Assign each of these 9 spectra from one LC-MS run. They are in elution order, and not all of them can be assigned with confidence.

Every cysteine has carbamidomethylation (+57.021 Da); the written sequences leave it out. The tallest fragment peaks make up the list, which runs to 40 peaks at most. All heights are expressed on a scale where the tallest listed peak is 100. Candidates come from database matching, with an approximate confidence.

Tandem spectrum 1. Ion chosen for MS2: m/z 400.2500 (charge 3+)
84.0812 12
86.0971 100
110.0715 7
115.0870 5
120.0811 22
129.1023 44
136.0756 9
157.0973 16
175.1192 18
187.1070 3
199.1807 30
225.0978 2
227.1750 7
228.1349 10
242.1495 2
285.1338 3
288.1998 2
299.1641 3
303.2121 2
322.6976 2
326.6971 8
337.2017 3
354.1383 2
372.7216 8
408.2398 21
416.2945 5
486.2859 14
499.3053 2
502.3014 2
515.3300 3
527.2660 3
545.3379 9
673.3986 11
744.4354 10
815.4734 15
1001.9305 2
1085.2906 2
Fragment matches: -
Top hit: none found

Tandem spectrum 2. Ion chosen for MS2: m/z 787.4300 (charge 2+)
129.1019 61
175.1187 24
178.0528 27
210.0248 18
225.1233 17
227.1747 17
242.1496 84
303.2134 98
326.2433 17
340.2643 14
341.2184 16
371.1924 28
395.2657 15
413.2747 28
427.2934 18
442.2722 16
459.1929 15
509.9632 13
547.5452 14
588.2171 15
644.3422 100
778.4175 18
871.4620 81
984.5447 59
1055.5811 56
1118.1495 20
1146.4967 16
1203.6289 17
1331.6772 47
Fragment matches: y(1) (175.12), y(2) (303.21), y(7) (871.46), y(8) (984.54), y(9) (1055.58), b(2) (242.15), b(3) (371.19), b(2)-NH3 (225.12), internal LNL (341.22)
Top hit: LQEFALNLPEDKR selected as M+1
Match confidence: fairly high, 90%

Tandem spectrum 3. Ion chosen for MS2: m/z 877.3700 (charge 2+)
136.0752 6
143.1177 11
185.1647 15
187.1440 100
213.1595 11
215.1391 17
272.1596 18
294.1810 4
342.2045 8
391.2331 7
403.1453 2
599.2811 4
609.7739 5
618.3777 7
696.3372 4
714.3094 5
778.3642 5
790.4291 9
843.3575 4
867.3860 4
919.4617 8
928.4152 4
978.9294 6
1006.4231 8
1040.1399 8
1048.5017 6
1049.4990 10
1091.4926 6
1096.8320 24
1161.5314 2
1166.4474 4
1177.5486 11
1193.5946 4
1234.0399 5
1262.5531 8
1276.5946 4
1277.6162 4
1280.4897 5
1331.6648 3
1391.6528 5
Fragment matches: y(2) (294.18), y(5) (599.28), y(6) (714.31), y(7) (843.36), y(8) (1006.42), y(9) (1166.45), y(10) (1280.49), b(2) (213.16), b(3) (342.20), a(2) (185.16), immonium Y (136.08)
Top hit: LVEMNCYEDASM[Oxidation]FK selected as M+1
Match confidence: fairly high, 90%

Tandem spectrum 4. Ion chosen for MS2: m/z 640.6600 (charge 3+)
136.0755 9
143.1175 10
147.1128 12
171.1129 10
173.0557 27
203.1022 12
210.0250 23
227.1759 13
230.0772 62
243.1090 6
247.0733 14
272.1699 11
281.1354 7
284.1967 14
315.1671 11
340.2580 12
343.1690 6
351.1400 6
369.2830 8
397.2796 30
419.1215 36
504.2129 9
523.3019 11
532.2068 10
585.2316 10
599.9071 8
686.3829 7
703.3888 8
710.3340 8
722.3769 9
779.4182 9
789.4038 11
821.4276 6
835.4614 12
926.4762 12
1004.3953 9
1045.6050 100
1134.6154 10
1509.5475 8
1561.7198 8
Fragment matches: -
Top hit: unassigned

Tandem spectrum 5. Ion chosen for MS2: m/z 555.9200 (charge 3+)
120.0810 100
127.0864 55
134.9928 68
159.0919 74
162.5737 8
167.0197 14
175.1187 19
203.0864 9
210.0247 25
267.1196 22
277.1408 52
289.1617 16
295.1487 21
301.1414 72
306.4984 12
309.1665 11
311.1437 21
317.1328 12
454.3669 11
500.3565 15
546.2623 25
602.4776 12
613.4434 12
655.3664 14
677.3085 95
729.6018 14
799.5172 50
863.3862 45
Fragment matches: -
Top hit: no reliable match

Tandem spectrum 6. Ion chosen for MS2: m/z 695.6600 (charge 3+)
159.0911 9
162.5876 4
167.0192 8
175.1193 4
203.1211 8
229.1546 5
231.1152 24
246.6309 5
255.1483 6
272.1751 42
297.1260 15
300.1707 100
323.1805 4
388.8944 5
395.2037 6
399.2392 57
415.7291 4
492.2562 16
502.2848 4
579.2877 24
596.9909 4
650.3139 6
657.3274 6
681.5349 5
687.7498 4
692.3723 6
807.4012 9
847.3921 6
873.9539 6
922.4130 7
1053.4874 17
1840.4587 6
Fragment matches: -
Top hit: no reliable match

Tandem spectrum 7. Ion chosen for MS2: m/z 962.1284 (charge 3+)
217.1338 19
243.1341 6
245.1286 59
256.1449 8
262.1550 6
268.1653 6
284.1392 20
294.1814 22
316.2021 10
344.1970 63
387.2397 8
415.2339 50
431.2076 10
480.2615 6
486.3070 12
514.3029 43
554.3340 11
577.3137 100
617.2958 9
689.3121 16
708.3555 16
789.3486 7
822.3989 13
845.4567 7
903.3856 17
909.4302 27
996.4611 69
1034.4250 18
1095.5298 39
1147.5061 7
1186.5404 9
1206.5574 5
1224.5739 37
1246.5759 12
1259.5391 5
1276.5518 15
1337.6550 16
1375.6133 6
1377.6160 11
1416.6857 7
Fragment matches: y(2) (294.18), y(3) (480.26), y(4) (577.31), y(5) (708.36), y(6) (822.40), y(7) (909.43), y(8) (996.46), y(9) (1095.53), y(10) (1224.57), y(11) (1337.66), b(3) (268.17), b(4) (415.23), b(5) (514.30), y(10)-H2O (1206.56), a(4) (387.24), a(5) (486.31), internal PF-CO (217.13), internal LE (243.13), internal PF (245.13), internal PW-CO (256.14), internal PW (284.14), internal VPF (344.20), internal PWF (431.21), internal PFVPI (554.33)
Top hit: AVPFVPISGFNGDNMLEVSSNMPWFK selected as M+1
Match confidence: fairly high, 90%

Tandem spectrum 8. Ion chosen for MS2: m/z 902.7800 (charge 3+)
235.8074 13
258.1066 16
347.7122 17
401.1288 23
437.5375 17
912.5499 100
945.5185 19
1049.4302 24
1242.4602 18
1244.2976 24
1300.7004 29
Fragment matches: y(8) (912.55), y(11) (1300.70), internal EQ (258.11)
Top hit: CWAGEYLQGIVEMEQPILSVVER
Match confidence: low, 60%
Lower-ranked matches: none of these (low, 40%)

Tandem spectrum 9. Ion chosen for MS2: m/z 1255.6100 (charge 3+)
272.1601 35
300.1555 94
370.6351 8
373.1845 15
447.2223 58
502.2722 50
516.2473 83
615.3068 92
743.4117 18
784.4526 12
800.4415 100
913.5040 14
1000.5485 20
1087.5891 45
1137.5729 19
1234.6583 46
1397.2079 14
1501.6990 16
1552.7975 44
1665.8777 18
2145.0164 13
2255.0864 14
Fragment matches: -
Top hit: unknown

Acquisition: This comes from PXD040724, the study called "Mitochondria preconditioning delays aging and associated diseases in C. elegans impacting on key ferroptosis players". Sample from Caenorhabditis elegans. Experimental condition: material: whole worms; extract: tryptic digest of worm lysate. For digestion, trypsin was used. Acquisition was done on Q Exactive.